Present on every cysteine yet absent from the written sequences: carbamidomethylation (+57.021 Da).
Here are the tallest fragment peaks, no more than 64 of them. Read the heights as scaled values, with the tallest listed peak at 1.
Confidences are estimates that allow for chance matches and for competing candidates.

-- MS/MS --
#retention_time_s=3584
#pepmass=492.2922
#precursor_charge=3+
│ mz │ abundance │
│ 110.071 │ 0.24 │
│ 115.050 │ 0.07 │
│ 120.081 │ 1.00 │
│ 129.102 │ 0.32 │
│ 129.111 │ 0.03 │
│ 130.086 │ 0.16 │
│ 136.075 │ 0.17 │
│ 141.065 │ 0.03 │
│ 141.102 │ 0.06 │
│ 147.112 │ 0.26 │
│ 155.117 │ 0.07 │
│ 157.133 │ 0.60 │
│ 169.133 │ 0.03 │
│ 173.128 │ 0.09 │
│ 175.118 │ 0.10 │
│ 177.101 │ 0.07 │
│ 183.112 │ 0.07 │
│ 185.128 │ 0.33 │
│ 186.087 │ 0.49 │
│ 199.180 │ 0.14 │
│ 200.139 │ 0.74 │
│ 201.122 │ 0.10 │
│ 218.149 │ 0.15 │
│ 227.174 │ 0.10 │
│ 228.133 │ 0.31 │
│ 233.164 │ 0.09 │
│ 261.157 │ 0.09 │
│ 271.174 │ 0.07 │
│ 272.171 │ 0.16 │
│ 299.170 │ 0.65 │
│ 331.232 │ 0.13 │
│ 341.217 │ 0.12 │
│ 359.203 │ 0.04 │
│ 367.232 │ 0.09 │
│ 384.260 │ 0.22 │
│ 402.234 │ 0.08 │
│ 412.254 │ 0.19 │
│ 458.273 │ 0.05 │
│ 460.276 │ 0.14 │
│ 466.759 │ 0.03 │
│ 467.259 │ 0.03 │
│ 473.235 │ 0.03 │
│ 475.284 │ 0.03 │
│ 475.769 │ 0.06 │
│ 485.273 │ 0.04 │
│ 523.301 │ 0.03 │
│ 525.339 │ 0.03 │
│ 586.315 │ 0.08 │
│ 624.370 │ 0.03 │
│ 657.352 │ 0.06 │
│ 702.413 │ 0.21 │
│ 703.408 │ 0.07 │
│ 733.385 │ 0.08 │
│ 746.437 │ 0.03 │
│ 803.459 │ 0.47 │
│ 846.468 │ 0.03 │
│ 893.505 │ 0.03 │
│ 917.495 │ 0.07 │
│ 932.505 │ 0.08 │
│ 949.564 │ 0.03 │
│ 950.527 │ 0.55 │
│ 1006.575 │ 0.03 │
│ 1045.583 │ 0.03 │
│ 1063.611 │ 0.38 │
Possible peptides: {"LANILFTK(gg)ELAK": "99%"}
Theoretical neutral mass: 1473.8555 Da | Matched intensity: 81% | Cleavages seen: 10 of 11 | Order not fixed by the main ion series: L1-A2
Peak labels: 120.08: imm(F) | 200.14: y2-H2O | 299.17: b3 | 157.13: a2 | 950.53: y7 | 186.09: int AN | 803.46: y6 | 1063.61: y8 | 185.13: b2 | 129.10: y1-H2O | 228.13: int NI | 147.11: y1 | 384.26: a4 | 702.41: y5 | 412.25: b4 | 130.09: y1-NH3 | 218.15: y2 | 460.28: y4 | 199.18: int IL-CO | 331.23: y3 | 341.22: int NIL | 227.17: int IL | 201.12: y2-NH3 | 233.16: int LF-CO | 261.16: int LF | 402.23: y6(2+) | 586.32: int TK(gg)EL | 271.17: a3 | 475.77: y7(2+) | 485.27: int K(gg)EL | 523.30: y8-H2O(2+) | 525.34: b5 | 473.24: int TK(gg)E | 467.26: y7-NH3(2+) | 466.76: y7-H2O(2+)

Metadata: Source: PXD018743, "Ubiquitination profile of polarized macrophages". The sample was obtained from Mus musculus. Conditions of this sample: material: macrophages; treatment: vehicle (PBS); extract: K-ε-GG ubiquitin remnant peptide enrichment. Digestion of the proteins employed trypsin. Fragmentation by HCD; spectra measured on Q Exactive.